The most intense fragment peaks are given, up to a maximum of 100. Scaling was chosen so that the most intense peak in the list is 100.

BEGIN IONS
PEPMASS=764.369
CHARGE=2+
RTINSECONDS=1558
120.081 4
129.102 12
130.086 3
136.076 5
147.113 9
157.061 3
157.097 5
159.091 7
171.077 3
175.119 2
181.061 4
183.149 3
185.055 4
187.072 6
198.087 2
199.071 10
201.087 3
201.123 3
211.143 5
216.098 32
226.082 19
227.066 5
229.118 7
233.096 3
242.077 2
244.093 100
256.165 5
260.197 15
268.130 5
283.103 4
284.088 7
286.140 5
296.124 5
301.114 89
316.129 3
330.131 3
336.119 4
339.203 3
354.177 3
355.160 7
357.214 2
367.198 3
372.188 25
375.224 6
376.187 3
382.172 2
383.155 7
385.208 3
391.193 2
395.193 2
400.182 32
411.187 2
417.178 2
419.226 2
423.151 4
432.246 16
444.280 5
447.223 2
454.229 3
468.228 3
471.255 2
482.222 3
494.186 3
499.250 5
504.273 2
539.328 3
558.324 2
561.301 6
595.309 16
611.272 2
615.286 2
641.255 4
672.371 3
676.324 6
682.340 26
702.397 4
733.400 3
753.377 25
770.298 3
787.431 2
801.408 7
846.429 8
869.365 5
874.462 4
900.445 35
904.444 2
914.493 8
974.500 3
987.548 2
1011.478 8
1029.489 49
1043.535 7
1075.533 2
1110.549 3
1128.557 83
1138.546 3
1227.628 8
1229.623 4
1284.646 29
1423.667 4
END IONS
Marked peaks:
147.113  y1 +K
260.197  y2 +L
375.224  y3 +D
432.246  y4 +G
595.309  y5 +Y
682.340  y6 +S
753.377  y7 +A
900.445  y8 +F
1029.489  y9 +E
1128.557  y10 +V
1227.628  y11 +V
1284.646  y12 +G
244.093  b2 +NE
301.114  b3 +G
400.182  b4 +V
499.250  b5 +V
129.102  y1-H2O
130.086  y1-NH3
357.214  y3-H2O
1011.478  y9-H2O
1110.549  y10-H2O
226.082  b2-H2O
227.066  b2-NH3
283.103  b3-H2O
284.088  b3-NH3
382.172  b4-H2O
383.155  b4-NH3
482.222  b5-NH3
611.272  b6-NH3
216.098  a2
372.188  a4
471.255  a5
157.097  int GV
201.123  int VE-CO
229.118  int VE
256.165  int GVV
268.130  int EGV-H2O
286.140  int EGV
336.119  int YGD
376.187  int VEF
385.208  int EGVV
423.151  int SYGD
447.223  int VEFA
120.081  imm(F)
136.076  imm(Y)
Putative peptide: NEGVVEFASYGDLK, very strong
Molecular formula: C68H102N16O24
Calculated mass: 1526.7253 Da
Bond coverage: 12 of 13
Protein's organism: Homo sapiens
Measured neutral mass: 1526.723 Da
Likely also present: EGLWEIENNPTVK [z=2] - b2 187.072, y4 444.280, y5 558.324, y6 672.371, y7 801.408, y8 914.493, y9 1043.535, y10 1229.623

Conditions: Organism of origin: Homo sapiens. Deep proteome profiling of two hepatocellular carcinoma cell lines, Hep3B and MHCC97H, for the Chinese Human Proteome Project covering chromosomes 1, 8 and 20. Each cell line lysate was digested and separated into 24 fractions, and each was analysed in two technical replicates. Sample conditions: run type: fraction series; strain: Hep3B; material: cells; health: hepatocellular carcinoma; method: Q Exactive, data-dependent LC-MS/MS; fraction: fraction 24. Peptides were fragmented with HCD.